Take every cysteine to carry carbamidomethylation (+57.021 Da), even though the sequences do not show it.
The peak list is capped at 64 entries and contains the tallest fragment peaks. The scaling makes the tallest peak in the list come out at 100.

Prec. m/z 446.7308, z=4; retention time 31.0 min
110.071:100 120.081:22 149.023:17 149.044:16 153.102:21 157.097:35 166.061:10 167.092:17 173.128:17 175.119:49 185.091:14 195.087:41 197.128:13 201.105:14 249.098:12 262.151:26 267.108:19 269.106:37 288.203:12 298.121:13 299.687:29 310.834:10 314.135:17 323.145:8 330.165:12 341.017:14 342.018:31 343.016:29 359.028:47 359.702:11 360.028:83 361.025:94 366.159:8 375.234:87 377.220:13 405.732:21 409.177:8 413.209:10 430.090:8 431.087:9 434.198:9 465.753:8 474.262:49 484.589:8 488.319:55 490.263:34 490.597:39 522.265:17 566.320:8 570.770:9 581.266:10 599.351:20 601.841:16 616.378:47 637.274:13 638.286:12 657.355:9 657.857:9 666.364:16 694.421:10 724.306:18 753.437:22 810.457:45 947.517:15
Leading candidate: SPMHEAAIHGHQLSLR (0.99)
Modified residues: none
Monoisotopic mass: 1782.8948 Da
Precursor mass error: -0.4 ppm
Bonds covered: 14 of 15
Source protein: Ankyrin repeat and SOCS box protein 9 (ASB9, Q96DX5)
Protein's organism: Homo sapiens
Fragment matches:
imm. H: 110.071
y3: 375.234
y4: 488.319
y1: 175.119
y8++: 474.262
y5: 616.378
y7: 810.457
int. HG: 195.087
y13+++ isotope: 490.597
int. MH: 269.106
a2: 157.097
y13+++: 490.263
y5-H2O++: 299.687
y6: 753.437
y7++: 405.732
y5-NH3: 599.351
int. HE: 267.108
b7: 724.306
int. HG-CO: 167.092
y12++: 666.364
y11++: 601.841
y8: 947.517
b2: 185.091
y6++: 377.220
b3-H2O: 298.121
int. PMHEAA: 637.274
int. HE-H2O: 249.098
y2: 288.203
y12-H2O++ isotope: 657.857
y12-H2O++: 657.355
int. GHQ: 323.145
int. PMH: 366.159
y8-NH3++: 465.753
y10++: 566.320

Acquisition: Sample organism: Homo sapiens. Fragmentation used: HCD.